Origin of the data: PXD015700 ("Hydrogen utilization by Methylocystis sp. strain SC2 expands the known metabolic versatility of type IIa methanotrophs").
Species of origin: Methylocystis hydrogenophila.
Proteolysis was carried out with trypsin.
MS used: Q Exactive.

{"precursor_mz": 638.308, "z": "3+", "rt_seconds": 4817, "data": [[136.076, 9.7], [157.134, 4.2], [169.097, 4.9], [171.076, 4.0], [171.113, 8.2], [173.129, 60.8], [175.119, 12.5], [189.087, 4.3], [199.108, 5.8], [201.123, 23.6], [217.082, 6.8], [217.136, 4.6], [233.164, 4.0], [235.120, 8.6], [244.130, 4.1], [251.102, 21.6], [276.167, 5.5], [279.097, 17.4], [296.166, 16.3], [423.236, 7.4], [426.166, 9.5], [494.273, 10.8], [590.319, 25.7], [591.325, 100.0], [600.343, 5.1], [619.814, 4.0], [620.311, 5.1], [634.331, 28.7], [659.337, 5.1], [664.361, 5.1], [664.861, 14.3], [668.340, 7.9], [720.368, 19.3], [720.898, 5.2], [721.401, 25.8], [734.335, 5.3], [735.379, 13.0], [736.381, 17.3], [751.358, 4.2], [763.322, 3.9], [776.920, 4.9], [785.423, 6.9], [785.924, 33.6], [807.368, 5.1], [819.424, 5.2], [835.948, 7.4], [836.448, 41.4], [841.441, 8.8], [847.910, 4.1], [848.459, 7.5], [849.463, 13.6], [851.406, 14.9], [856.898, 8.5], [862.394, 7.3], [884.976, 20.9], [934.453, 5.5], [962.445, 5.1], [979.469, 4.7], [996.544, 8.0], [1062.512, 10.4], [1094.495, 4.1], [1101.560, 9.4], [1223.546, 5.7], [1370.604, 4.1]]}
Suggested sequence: SLVDKFEDQMEPAFTR, 99%
Elemental formula: C84H129N21O28S
Theoretical neutral mass: 1911.9037 Da
From protein: HlyD family type I secretion periplasmic adaptor subunit (EHO51_08575, A0A3G8M7J4)
Residues: 2-17
Observed mass: 1911.902 Da
Residues whose order the peaks leave open: S1-L2, D4-K5
Fragment annotation: y1 +R = 175.119; y2 +T = 276.167; y3 +F = 423.236; y4 +A = 494.273; y5 +P = 591.325; y5^2 = 296.166; y6 +E = 720.368; y7 +M = 851.406; y8 +Q = 979.469; y9 +D = 1094.495; y10 +E = 1223.546; y11 +F = 1370.604; y13^2 +DK = 807.368; y14^2 +V = 856.898; b2 +SL = 201.123; b7 = 819.424; b8 +D = 934.453; b9 +Q = 1062.512; y8-NH3 = 962.445; a2 = 173.129; PA internal = 169.097; DK internal = 244.130